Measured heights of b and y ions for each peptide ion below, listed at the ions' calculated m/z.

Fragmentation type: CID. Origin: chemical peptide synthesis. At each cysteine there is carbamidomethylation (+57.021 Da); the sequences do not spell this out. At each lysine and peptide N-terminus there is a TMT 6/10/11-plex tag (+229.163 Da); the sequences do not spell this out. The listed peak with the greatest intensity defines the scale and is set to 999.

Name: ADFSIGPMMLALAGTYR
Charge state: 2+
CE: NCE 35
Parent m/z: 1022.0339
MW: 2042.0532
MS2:
301.21 | 40 = b1+ / 416.23 | 480 = b2+ / 439.23 | 10 = y3+ /
496.25 | 70 = y4+ / 563.30 | 190 = b3+ / 563.79 | 60 = y10++ /
567.29 | 80 = y5+ / 640.83 | 10 = y12++ / 650.33 | 420 = b4+ /
680.37 | 90 = y6+ / 751.41 | 80 = y7+ / 763.42 | 310 = b5+ /
814.42 | 10 = y15++ / 820.44 | 300 = b6+ / 864.49 | 100 = y8+ /
917.49 | 20 = b7+ / 995.53 | 150 = y9+ / 1048.53 | 110 = b8+ /
1126.57 | 40 = y10+ / 1179.57 | 80 = b9+ / 1223.63 | 350 = y11+ /
1280.65 | 999 = y12+ / 1292.66 | 110 = b10+ / 1363.70 | 90 = b11+ /
1393.73 | 220 = y13+ / 1476.78 | 80 = b12+ / 1480.77 | 180 = y14+ /
1547.82 | 90 = b13+ / 1604.84 | 20 = b14+ / 1627.83 | 360 = y15+ /
1705.89 | 10 = b15+ / 1742.86 | 80 = y16+ / 1868.95 | 50 = b16+

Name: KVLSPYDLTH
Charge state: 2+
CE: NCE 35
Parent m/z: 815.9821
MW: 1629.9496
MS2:
257.12 | 30 = y2+ / 370.21 | 40 = y3+ / 485.24 | 20 = y4+ /
573.87 | 30 = b6++ / 587.43 | 90 = b1+ / 631.38 | 899 = b7++ /
648.30 | 10 = y5+ / 686.50 | 70 = b2+ / 687.92 | 450 = b8++ /
738.45 | 999 = b9++ / 745.35 | 120 = y6+ / 799.58 | 130 = b3+ /
832.38 | 40 = y7+ / 886.61 | 190 = b4+ / 945.47 | 30 = y8+ /
1044.54 | 30 = y9+ / 1146.73 | 50 = b6+ / 1261.76 | 200 = b7+ /
1374.84 | 120 = b8+ / 1475.89 | 200 = b9+

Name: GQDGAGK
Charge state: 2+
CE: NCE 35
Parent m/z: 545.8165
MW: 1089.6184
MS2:
287.19 | 40 = b1+ / 376.28 | 60 = y1+ / 415.25 | 80 = b2+ /
433.30 | 160 = y2+ / 504.33 | 40 = y3+ / 530.28 | 999 = b3+ /
561.36 | 969 = y4+ / 587.30 | 40 = b4+ / 658.34 | 90 = b5+ /
676.38 | 80 = y5+ / 715.36 | 30 = b6+ / 804.44 | 30 = y6+

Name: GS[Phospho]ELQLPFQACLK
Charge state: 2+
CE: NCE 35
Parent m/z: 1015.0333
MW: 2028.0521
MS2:
376.28 | 70 = y1+ / 454.19 | 30 = b2+ / 489.36 | 30 = y2+ /
546.81 | 10 = y7++ / 583.23 | 20 = b3+ / 649.39 | 70 = y3+ /
696.32 | 90 = b4+ / 720.43 | 120 = y4+ / 824.38 | 290 = b5+ /
848.49 | 60 = y5+ / 871.94 | 10 = y12++ / 937.46 | 440 = b6+ /
995.55 | 20 = y6+ / 1092.61 | 999 = y7+ / 1181.58 | 30 = b8+ /
1205.69 | 320 = y8+ / 1309.64 | 40 = b9+ / 1333.75 | 110 = y9+ /
1380.68 | 20 = b10+ / 1446.83 | 90 = y10+ / 1540.71 | 10 = b11+ /
1575.88 | 70 = y11+ / 1653.79 | 30 = b12+

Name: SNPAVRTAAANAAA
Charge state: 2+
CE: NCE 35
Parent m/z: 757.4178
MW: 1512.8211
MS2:
317.20 | 40 = b1+ / 431.25 | 90 = b2+ / 458.25 | 20 = y10++ /
478.28 | 30 = b7++ / 488.25 | 20 = y6+ / 513.80 | 30 = b8++ /
528.30 | 10 = b3+ / 542.30 | 10 = y12++ / 549.32 | 60 = b9++ /
559.28 | 20 = y7+ / 584.84 | 80 = b10++ / 599.34 | 70 = b4+ /
641.86 | 639 = b11++ / 660.33 | 20 = y8+ / 677.38 | 749 = b12++ /
698.40 | 190 = b5+ / 712.89 | 999 = b13++ / 816.43 | 50 = y9+ /
854.50 | 30 = b6+ / 915.50 | 70 = y10+ / 955.55 | 20 = b7+ /
986.54 | 30 = y11+ / 1026.59 | 30 = b8+ / 1083.59 | 210 = y12+ /
1097.63 | 40 = b9+ / 1168.66 | 40 = b10+ / 1197.63 | 60 = y13+ /
1282.71 | 20 = b11+

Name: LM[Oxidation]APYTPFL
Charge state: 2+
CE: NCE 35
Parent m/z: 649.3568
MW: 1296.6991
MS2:
279.17 | 30 = y2+ / 376.22 | 589 = y3+ / 477.27 | 50 = y4+ /
490.29 | 10 = b2+ / 561.33 | 70 = b3+ / 640.33 | 509 = y5+ /
737.39 | 50 = y6+ / 821.44 | 60 = b5+ / 922.49 | 999 = b6+

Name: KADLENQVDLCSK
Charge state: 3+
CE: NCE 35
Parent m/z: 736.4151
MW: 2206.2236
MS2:
294.22 | 20 = b1++ / 312.17 | 10 = y3++ / 329.74 | 40 = b2++ /
368.71 | 10 = y4++ / 376.28 | 290 = y1+ / 387.25 | 919 = b3++ /
443.79 | 90 = b4++ / 463.31 | 400 = y2+ / 475.76 | 40 = y6++ /
508.31 | 330 = b5++ / 539.79 | 10 = y7++ / 565.33 | 240 = b6++ /
587.43 | 70 = b1+ / 596.81 | 20 = y8++ / 623.34 | 639 = y3+ /
629.36 | 999 = b7++ / 658.47 | 80 = b2+ / 661.33 | 40 = y9++ /
678.90 | 889 = b8++ / 717.88 | 340 = y10++ / 773.49 | 160 = b3+ /
775.39 | 40 = y11++ / 792.95 | 460 = b10++ / 810.91 | 10 = y12++ /
851.45 | 839 = y5+ / 872.97 | 150 = b11++ / 886.58 | 50 = b4+ /
916.48 | 150 = b12++ / 950.52 | 290 = y6+ / 1015.62 | 150 = b5+ /
1078.58 | 60 = y7+ / 1129.66 | 70 = b6+ / 1192.62 | 60 = y8+ /
1257.72 | 40 = b7+ / 1321.66 | 20 = y9+ / 1356.79 | 10 = b8+ /
1434.75 | 90 = y10+ / 1471.82 | 20 = b9+

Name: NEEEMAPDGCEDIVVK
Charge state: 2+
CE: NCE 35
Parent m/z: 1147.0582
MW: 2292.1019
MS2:
344.21 | 30 = b1+ / 376.28 | 200 = y1+ / 473.26 | 190 = b2+ /
475.34 | 180 = y2+ / 574.41 | 160 = y3+ / 602.30 | 160 = b3+ /
632.33 | 30 = y9++ / 687.50 | 300 = y4+ / 731.34 | 380 = b4+ /
802.52 | 90 = y5+ / 862.38 | 599 = b5+ / 931.57 | 40 = y6+ /
933.42 | 999 = b6+ / 975.46 | 10 = y15++ / 1030.47 | 30 = b7+ /
1091.60 | 20 = y7+ / 1148.62 | 50 = y8+ / 1202.52 | 20 = b9+ /
1263.65 | 40 = y9+ / 1360.70 | 579 = y10+ / 1362.55 | 40 = b10+ /
1431.74 | 170 = y11+ / 1491.59 | 40 = b11+ / 1562.78 | 90 = y12+ /
1606.62 | 180 = b12+ / 1691.82 | 50 = y13+ / 1719.70 | 70 = b13+ /
1818.77 | 90 = b14+ / 1820.86 | 50 = y14+ / 1917.84 | 80 = b15+

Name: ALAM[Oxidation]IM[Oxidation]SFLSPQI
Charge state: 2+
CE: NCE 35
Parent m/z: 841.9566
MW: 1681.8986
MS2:
301.21 | 20 = b1+ / 357.21 | 470 = y3+ / 414.29 | 40 = b2+ /
444.25 | 190 = y4+ / 485.33 | 70 = b3+ / 557.33 | 50 = y5+ /
632.36 | 20 = b4+ / 704.40 | 40 = y6+ / 745.45 | 50 = b5+ /
791.43 | 250 = y7+ / 892.48 | 70 = b6+ / 938.47 | 30 = y8+ /
979.52 | 40 = b7+ / 1051.55 | 10 = y9+ / 1126.58 | 130 = b8+ /
1198.58 | 10 = y10+ / 1239.67 | 380 = b9+ / 1269.62 | 20 = y11+ /
1326.70 | 999 = b10+

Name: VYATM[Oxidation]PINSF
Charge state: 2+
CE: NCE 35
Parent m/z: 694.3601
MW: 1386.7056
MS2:
253.12 | 34 = y2+ / 329.24 | 34 = b1+ / 367.16 | 85 = y3+ /
492.30 | 34 = b2+ / 563.34 | 51 = b3+ / 577.30 | 728 = y5+ /
664.39 | 85 = b4+ / 724.33 | 34 = y6+ / 811.42 | 999 = b5+ /
825.38 | 34 = y7+ / 896.42 | 17 = y8+ / 1021.56 | 288 = b7+ /
1059.48 | 51 = y9+ / 1135.60 | 85 = b8+

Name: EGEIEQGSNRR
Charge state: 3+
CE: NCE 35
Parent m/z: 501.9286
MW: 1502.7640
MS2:
175.12 | 103 = y1+ / 223.14 | 11 = y3++ / 266.65 | 23 = y4++ /
295.16 | 23 = y5++ / 331.22 | 23 = y2+ / 359.21 | 562 = b1+ /
416.23 | 69 = b2+ / 423.71 | 941 = y7++ / 445.26 | 69 = y3+ /
480.25 | 999 = y8++ / 532.30 | 23 = y4+ / 545.28 | 482 = b3+ /
573.29 | 218 = y10++ / 589.32 | 34 = y5+ / 658.36 | 253 = b4+ /
665.33 | 230 = b10++ / 717.38 | 11 = y6+ / 787.40 | 321 = b5+ /
846.42 | 23 = y7+ / 915.46 | 11 = b6+

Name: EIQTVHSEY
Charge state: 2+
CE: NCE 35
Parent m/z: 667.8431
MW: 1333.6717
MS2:
311.12 | 20 = y2+ / 359.21 | 20 = b1+ / 398.16 | 20 = y3+ /
469.27 | 390 = b6++ / 472.30 | 20 = b2+ / 512.78 | 470 = b7++ /
535.21 | 190 = y4+ / 577.31 | 999 = b8++ / 600.36 | 40 = b3+ /
634.28 | 40 = y5+ / 701.40 | 90 = b4+ / 735.33 | 20 = y6+ /
800.47 | 440 = b5+ / 863.39 | 10 = y7+ / 937.53 | 90 = b6+ /
1024.56 | 150 = b7+

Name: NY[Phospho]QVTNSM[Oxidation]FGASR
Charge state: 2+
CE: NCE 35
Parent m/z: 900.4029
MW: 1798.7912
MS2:
262.15 | 30 = y2+ / 333.19 | 60 = y3+ / 344.21 | 180 = b1+ /
386.18 | 10 = y7++ / 390.21 | 250 = y4+ / 443.20 | 10 = y8++ /
493.72 | 20 = y9++ / 537.28 | 390 = y5+ / 543.26 | 20 = y10++ /
587.24 | 250 = b2+ / 607.29 | 40 = y11++ / 684.31 | 150 = y6+ /
715.30 | 420 = b3+ / 728.80 | 60 = y12++ / 771.35 | 440 = y7+ /
814.37 | 999 = b4+ / 885.39 | 300 = y8+ / 915.42 | 170 = b5+ /
986.44 | 500 = y9+ / 1029.46 | 619 = b6+ / 1085.50 | 170 = y10+ /
1116.49 | 160 = b7+ / 1213.56 | 220 = y11+ / 1263.53 | 120 = b8+ /
1410.60 | 160 = b9+ / 1456.59 | 130 = y12+ / 1467.62 | 70 = b10+ /
1538.65 | 90 = b11+ / 1625.69 | 100 = b12+